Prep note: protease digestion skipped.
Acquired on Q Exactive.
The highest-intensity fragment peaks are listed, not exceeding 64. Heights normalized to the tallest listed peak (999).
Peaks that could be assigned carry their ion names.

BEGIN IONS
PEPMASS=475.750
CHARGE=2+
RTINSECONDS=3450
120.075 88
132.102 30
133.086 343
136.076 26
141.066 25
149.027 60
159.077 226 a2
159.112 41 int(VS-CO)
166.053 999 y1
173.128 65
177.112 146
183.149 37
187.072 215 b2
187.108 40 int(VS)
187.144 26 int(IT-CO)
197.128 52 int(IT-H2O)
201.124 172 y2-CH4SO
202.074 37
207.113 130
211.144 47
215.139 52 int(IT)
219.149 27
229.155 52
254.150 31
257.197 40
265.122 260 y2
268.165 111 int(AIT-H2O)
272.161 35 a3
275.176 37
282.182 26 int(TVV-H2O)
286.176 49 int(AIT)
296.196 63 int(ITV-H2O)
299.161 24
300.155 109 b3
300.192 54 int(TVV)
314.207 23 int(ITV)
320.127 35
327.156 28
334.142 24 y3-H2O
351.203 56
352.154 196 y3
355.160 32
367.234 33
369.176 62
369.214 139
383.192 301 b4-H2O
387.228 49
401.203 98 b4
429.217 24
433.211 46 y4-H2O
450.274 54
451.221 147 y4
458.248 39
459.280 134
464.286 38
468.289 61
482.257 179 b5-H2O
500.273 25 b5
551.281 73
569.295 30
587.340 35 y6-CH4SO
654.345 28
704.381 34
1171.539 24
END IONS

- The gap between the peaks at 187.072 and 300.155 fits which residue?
  The gap comes to 113.083. The residue that fits is leucine or isoleucine (L/I), residue mass 113.084.

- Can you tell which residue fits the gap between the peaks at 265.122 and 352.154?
  The interval measures 87.032 and matches serine (S), residue mass 87.032.

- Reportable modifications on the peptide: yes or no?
  Yes, list oxidation on M9.

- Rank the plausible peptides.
  DAITVVSVM(+15.99)
Probability: 0.99

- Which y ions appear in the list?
  y1, y2, y3 and y4.

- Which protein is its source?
  DNA helicase MCM9 (MCM9, Q9NXL9), residues 592 to 600.

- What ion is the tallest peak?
  Assignment for m/z 166.053: y1, i.e. the last residue (M), charge 1+.

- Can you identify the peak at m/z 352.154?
  You are looking at y3 at m/z 352.154, which corresponds to the last 3 residues (SVM), charge 1+.